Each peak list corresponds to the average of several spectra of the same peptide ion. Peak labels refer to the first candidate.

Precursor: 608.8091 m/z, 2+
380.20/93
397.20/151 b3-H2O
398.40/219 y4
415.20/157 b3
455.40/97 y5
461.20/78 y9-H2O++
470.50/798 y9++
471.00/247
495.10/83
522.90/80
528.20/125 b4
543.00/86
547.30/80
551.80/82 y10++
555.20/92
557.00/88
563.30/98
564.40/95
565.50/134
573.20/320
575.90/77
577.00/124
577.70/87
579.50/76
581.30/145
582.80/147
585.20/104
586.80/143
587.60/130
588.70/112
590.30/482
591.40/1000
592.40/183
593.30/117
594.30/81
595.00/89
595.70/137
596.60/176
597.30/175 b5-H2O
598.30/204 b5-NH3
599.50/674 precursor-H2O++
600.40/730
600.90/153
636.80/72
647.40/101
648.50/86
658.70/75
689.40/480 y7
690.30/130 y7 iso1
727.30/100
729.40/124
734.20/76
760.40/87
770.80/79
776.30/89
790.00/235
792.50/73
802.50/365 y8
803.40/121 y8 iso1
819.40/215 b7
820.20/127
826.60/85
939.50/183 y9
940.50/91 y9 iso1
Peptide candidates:
  NYHISFGPPGK	very high, 99%
Elemental formula: C57H81N15O15 | Backbone bonds with an ion: 6 of 10 | Protein match: Uncharacterized protein C688.12c (SPAC688.12c, Q9P6L4) | Taxon: Schizosaccharomyces pombe

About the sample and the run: Source species: Schizosaccharomyces pombe. MS/MS fragmentation: CID. Fragment tolerance: 0.5 m/z.